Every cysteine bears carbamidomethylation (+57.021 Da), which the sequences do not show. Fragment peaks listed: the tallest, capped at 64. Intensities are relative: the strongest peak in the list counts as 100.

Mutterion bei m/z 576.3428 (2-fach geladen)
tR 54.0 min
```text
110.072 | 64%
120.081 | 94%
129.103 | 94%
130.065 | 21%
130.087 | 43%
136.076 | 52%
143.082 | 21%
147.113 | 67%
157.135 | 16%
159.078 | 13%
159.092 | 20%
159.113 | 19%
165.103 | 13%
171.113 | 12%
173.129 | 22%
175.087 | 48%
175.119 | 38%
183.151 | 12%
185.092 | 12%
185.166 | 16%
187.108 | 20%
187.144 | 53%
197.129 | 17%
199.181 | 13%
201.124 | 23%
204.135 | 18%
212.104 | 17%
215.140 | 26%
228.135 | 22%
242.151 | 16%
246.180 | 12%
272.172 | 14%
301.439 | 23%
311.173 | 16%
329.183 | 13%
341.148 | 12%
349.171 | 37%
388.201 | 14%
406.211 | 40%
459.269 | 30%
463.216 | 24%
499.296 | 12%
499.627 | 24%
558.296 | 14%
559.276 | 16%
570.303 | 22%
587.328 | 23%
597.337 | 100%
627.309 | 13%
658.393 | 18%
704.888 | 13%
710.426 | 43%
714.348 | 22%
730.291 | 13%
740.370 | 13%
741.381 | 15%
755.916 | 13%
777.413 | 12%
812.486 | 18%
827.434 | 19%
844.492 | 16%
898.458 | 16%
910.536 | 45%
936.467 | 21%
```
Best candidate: AAVSILPEVPR (confidence 99%)
Modifications: none
Formula: C52H90N14O15
Share of listed intensity explained: 18%
Source protein: VPS35 endosomal protein-sorting factor-like (vps35l, A4VCH4)
Organism: Danio rerio
Order not fixed by the main ion series: P7-V9
Peak labels: 597.337 [y5], 910.536 [y8], 710.426 [y6], 175.119 [y1], 143.082 [b2], 311.173 [b4-H2O], 242.151 [b3], 272.172 [y2], 329.183 [b4]

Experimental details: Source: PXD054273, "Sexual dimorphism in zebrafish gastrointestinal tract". Source species: Danio rerio. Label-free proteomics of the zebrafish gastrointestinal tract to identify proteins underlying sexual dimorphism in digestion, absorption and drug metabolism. The sample: material: gastrointestinal tract. Peptides were produced with trypsin as the protease. Note that the data were acquired on Q Exactive HF with HCD fragmentation.